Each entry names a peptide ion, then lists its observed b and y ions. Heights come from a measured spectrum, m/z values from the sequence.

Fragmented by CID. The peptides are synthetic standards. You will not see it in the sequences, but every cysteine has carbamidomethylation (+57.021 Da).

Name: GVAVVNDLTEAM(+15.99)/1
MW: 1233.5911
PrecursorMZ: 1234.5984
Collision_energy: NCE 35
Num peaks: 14
426.271 20 b5
467.181 20 y4
580.265 40 y5
655.341 80 b7
695.292 150 y6
768.425 260 b8
809.335 250 y7
869.473 260 b9
908.403 190 y8
998.515 639 b10
1007.471 110 y9
1069.552 999 b11
1078.509 80 y10
1177.577 50 y11

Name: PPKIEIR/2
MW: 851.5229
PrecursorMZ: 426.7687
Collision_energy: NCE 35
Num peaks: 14
175.119 50 y1
195.113 30 b2
288.203 549 y2
323.208 50 b3
329.716 180 y5 2+
339.713 20 b6 2+
378.242 999 y6 2+
417.246 190 y3
436.292 10 b4
530.330 280 y4
565.334 390 b5
658.425 170 y5
678.419 30 b6
755.477 330 y6

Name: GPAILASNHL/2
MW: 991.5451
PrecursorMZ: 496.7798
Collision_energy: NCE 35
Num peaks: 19
155.081 41 b2
226.119 175 b3
269.161 31 y2
339.203 340 b4
383.204 93 y3
384.224 41 y7 2+
419.743 21 y8 2+
431.233 155 b9 2+
452.287 494 b5
468.269 453 y9 2+
470.236 391 y4
523.324 309 b6
541.273 803 y5
610.356 62 b7
654.357 999 y6
724.399 10 b8
767.441 165 y7
838.478 82 y8
861.458 21 b9

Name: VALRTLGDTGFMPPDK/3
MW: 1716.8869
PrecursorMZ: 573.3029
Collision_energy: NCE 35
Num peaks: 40
171.113 10 b2
228.626 10 y4 2+
284.197 30 b3
294.147 50 y5 2+
327.719 80 b6 2+
356.229 10 b7 2+
359.193 30 y3
367.681 70 y6 2+
396.191 40 y7 2+
413.743 50 b8 2+
440.298 20 b4
446.715 130 y8 2+
456.245 999 y4
464.267 430 b9 2+
492.777 200 b10 2+
504.229 40 y9 2+
532.740 40 y10 2+
541.346 50 b5
566.311 150 b11 2+
587.286 450 y5
589.282 60 y11 2+
631.832 669 b12 2+
639.805 40 y12 2+
654.430 120 b6
680.358 40 b13 2+
711.451 60 b7
717.856 60 y13 2+
728.884 30 b14 2+
734.354 290 y6
774.398 480 y14 2+
786.398 40 b15 2+
791.376 340 y7
809.917 110 y15 2+
826.478 130 b8
892.423 10 y8
927.526 70 b9
984.547 100 b10
1064.472 30 y10
1131.616 100 b11
1262.656 10 b12

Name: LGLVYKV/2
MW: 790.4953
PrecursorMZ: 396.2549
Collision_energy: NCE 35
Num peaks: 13
118.086 50 y1
171.113 300 b2
246.181 90 y2
284.197 440 b3
311.202 509 y5 2+
337.715 200 b6 2+
383.265 360 b4
409.245 829 y3
508.313 999 y4
546.329 180 b5
621.397 699 y5
674.424 300 b6
678.419 539 y6

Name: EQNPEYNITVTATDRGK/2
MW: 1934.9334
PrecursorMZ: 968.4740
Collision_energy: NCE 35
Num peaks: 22
360.235 166 y3
475.262 83 y4
576.310 166 y5
647.347 208 y6
669.854 42 y12 2+
748.395 999 y7
761.310 83 b6
782.902 791 y14 2+
839.923 833 y15 2+
847.463 291 y8
875.353 125 b7
895.421 333 b16 2+
903.953 166 y16 2+
948.511 916 y9
988.437 83 b8
1061.595 208 y10
1175.638 458 y11
1188.553 125 b10
1338.701 250 y12
1467.744 42 y13
1564.797 375 y14
1576.713 83 b14

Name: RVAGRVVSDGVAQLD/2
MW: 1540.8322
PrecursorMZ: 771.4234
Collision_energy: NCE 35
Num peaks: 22
327.214 10 b3
375.187 10 y3
384.235 10 b4
413.256 20 b8 2+
446.225 10 y4
470.770 999 b9 2+
499.281 20 b10 2+
540.336 40 b5
548.815 40 b11 2+
584.333 70 b12 2+
602.314 90 y6
639.405 70 b6
643.839 10 y13 2+
648.363 250 b13 2+
693.373 20 y14 2+
704.905 250 b14 2+
717.341 10 y7
738.473 30 b7
825.505 10 b8
940.532 300 b9
1286.670 20 y13
1385.738 20 y14

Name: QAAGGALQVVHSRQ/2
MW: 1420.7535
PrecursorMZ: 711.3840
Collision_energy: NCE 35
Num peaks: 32
271.140 30 b3
303.178 60 y2
328.162 20 b4
385.183 20 b5
390.210 440 y3
456.220 70 b6
483.778 80 y8 2+
516.783 30 b11 2+
519.296 30 y9 2+
527.268 999 y4
547.807 100 y10 2+
560.299 40 b12 2+
569.304 100 b7
576.318 140 y11 2+
611.836 649 y12 2+
626.337 639 y5
638.349 759 b13 2+
647.355 280 y13 2+
697.363 110 b8
725.405 280 y6
796.431 130 b9
853.464 390 y7
895.500 260 b10
966.548 240 y8
1032.558 280 b11
1037.585 80 y9
1094.607 90 y10
1119.591 40 b12
1151.628 160 y11
1222.665 90 y12
1275.692 180 b13
1293.702 30 y13

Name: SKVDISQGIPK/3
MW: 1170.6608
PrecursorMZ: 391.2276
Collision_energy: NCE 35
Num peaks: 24
147.113 100 y1
158.105 20 b3 2+
207.639 20 y4 2+
215.618 50 b4 2+
216.134 170 b2
244.166 579 y2
271.668 360 y5 2+
315.203 909 b3
357.250 160 y3
371.727 80 y7 2+
379.706 889 b7 2+
408.217 120 b8 2+
414.271 999 y4
429.240 40 y8 2+
430.230 190 b4
464.759 709 b9 2+
478.774 130 y9 2+
513.285 80 b10 2+
542.330 509 y5
543.314 619 b5
629.362 200 y6
630.346 200 b6
758.404 10 b7
815.426 50 b8

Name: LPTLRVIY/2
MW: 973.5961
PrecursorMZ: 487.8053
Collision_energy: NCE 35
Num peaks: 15
182.081 170 y1
211.144 90 b2
295.165 40 y2
312.192 20 b3
340.726 150 b6 2+
397.268 380 b7 2+
425.276 10 b4
431.263 999 y7 2+
550.335 60 y4
581.377 40 b5
663.419 80 y5
680.445 160 b6
764.466 280 y6
793.529 250 b7
861.519 90 y7

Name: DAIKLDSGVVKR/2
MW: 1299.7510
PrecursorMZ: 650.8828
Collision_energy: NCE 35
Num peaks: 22
300.155 103 b3
303.214 103 y2
400.711 17 b8 2+
402.282 86 y3
428.250 103 b4
437.261 69 y8 2+
450.245 34 b9 2+
499.779 17 b10 2+
501.351 913 y4
541.334 327 b5
558.372 551 y5
593.369 861 y11 2+
645.404 603 y6
656.361 86 b6
743.393 52 b7
760.431 861 y7
800.415 34 b8
873.515 999 y8
899.483 52 b9
998.552 69 b10
1001.610 276 y9
1126.647 155 b11

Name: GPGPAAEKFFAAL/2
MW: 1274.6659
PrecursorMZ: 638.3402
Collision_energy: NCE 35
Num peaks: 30
203.139 100 y2
212.103 10 b3
274.176 40 y3
309.156 30 b4
354.687 10 b8 2+
380.193 160 b5
421.245 50 y4
428.222 10 b9 2+
448.747 20 y8 2+
451.230 300 b6
484.266 20 y9 2+
501.756 50 b10 2+
532.792 360 y10 2+
537.274 220 b11 2+
561.303 130 y11 2+
568.313 40 y5
572.793 999 b12 2+
580.273 260 b7
609.830 260 y12 2+
696.408 150 y6
708.367 190 b8
825.451 290 y7
855.436 140 b9
896.488 200 y8
967.525 40 y9
1002.504 310 b10
1064.578 80 y10
1073.542 460 b11
1121.599 90 y11
1144.579 80 b12